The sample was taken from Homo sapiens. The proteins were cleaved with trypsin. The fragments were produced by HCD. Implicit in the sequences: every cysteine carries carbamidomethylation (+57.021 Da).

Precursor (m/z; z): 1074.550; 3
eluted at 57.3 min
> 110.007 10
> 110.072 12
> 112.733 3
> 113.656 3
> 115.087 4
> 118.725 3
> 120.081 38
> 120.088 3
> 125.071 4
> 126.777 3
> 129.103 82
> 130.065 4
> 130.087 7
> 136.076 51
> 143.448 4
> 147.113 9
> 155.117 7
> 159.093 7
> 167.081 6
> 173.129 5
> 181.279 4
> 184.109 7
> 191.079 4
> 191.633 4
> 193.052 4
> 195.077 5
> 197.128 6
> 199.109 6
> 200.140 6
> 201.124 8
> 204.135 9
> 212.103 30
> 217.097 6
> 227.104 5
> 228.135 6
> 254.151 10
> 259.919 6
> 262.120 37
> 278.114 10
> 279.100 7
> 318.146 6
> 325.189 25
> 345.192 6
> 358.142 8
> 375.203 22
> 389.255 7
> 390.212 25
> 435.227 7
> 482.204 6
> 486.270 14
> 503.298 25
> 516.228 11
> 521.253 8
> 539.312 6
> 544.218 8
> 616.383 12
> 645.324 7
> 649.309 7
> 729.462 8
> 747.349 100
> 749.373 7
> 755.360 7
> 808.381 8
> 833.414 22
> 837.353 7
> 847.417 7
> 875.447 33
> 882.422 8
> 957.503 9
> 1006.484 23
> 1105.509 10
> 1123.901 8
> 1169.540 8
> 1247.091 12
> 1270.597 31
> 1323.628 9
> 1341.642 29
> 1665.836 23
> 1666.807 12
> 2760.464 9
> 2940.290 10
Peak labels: y1 (147.11), y2 (204.14), y3 (390.21), y4 (521.25), y6 (747.35), y7 (875.45), y8 (1006.48), y9 (1169.54), y10 (1270.60), y11 (1341.64), y14 (1665.84), y14(2+) (833.41), b3 (389.26), b4 (503.30), b5 (616.38), b6 (729.46), y1-H2O (129.10), y1-NH3 (130.09), y11-H2O (1323.63), b4-NH3 (486.27), internal SL-CO (173.13), internal NP-CO (184.11), internal PE-CO (199.11), internal NI-CO (200.14), internal SL (201.12), internal NP (212.10), internal PE (227.10), internal NI (228.14), internal FN (262.12), internal YN (278.11), internal YD (279.10), internal PNL (325.19), internal PEM (358.14), internal FNI (375.20), internal ASLY (435.23), immonium F (120.08), immonium Y (136.08), immonium W (159.09)
Sequence: IKFNIIASLYDYNPNLATYMKPEMWGK isolated at M+1
Conf.: 0.85
Next best: -
PTMs: none
Chemical formula: C151H226N34O40S2
Backbone bonds with an ion: 15 of 26
Precursor neutral mass: 3220.628 Da (M+1 peak)